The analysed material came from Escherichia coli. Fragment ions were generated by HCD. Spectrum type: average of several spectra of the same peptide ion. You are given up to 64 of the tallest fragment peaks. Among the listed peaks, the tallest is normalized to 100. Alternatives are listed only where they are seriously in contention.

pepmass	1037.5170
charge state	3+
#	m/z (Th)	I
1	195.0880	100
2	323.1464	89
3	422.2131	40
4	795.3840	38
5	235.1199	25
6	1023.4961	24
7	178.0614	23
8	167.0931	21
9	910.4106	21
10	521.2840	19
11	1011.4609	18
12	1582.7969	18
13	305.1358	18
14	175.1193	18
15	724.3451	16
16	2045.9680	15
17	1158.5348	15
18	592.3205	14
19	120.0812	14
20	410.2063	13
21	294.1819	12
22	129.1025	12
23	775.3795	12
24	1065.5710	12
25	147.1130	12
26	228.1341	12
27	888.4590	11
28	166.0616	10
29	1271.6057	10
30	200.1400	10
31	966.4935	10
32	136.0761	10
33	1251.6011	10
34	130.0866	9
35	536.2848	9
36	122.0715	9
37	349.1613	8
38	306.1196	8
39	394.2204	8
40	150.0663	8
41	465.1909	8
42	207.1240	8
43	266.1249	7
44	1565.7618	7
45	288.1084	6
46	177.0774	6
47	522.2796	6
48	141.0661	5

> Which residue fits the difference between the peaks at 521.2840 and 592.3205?
Gap: 71.0365 | Match: alanine (A) | Residue mass: 71.0371

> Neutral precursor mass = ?
Evaluating 3 × (m/z − 1.00728) gives 3109.529 Da.

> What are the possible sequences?
GHQVVASSSLVPHNDPTLLFTN(+0.98)AGMNQFK
Match confidence: very high, 99%
Alternatives: none

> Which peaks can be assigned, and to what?
  120.08 F immonium
  129.10 y1-H2O
  130.09 y1-NH3
  147.11 y1
  167.09 a2
  177.08 b2-H2O
  195.09 b2
  200.14 internal-QV-CO
  207.12 internal-PH-CO
  228.13 internal-QV
  235.12 internal-PH
  266.12 internal-HQ
  294.18 y2
  305.14 b3-H2O
  306.12 b3-NH3
  323.15 b3
  349.16 internal-PHN
  394.22 a4
  422.21 b4
  521.28 b5
  522.28 b5 isotope
  536.28 y4
  592.32 b6
  724.35 y6
  795.38 y7
  910.41 y8
  966.49 b10
  1011.46 y9
  1023.50 y18^2+
  1065.57 b11
  1158.53 y10
  1251.60 y23-NH3^2+
  1271.61 y11
  1565.76 y14-NH3
  1582.80 y14
  2045.97 y18

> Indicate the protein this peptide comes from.
Alanine--tRNA ligase (alaS, P00957), residues 20 to 48.

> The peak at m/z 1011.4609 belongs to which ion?
That's y9 at m/z 1011.4609, in other words the last 9 residues (TNAGMNQFK), charge 1+.

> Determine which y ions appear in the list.
y1, y2, y4, y6, y7, y8, y9, y10, y11, y14 and y18.